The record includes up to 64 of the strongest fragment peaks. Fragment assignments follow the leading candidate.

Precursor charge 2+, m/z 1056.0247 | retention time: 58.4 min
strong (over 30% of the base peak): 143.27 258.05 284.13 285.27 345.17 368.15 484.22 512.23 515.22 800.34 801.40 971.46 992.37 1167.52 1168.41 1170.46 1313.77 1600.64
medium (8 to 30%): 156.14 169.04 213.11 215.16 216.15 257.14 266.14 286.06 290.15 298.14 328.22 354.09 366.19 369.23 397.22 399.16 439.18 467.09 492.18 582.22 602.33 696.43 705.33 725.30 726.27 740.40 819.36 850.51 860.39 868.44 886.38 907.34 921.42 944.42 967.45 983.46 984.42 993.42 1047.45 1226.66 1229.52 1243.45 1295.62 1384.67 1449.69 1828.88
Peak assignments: a1 at 143.27 | b2 at 258.05 | y2-H2O at 266.14 | y2 at 284.13 | b3-H2O at 368.15 | y3 at 399.16 | y8^2 at 492.18 | y4 at 512.23 | b4 at 515.22 | y12^2 at 725.30 | y6 at 740.40 | b13^2 at 800.34 | y7-H2O at 850.51 | y7 or b7-H2O at 868.44 | b7 at 886.38 | y16^2 or a8 at 971.46 | y8 at 983.46 | b10 at 1243.45 | y11-NH3 at 1295.62 | y12 at 1449.69
Suggested sequence: (+57.02)-LSQEFHSLEDKLDLDHK, 0.80
Precursor neutral mass: 2110.035 Da

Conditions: Digestion: trypsin. MS2 fragmentation method: HCD. Low-resolution MS/MS; allow 0.5 m/z on fragment masses.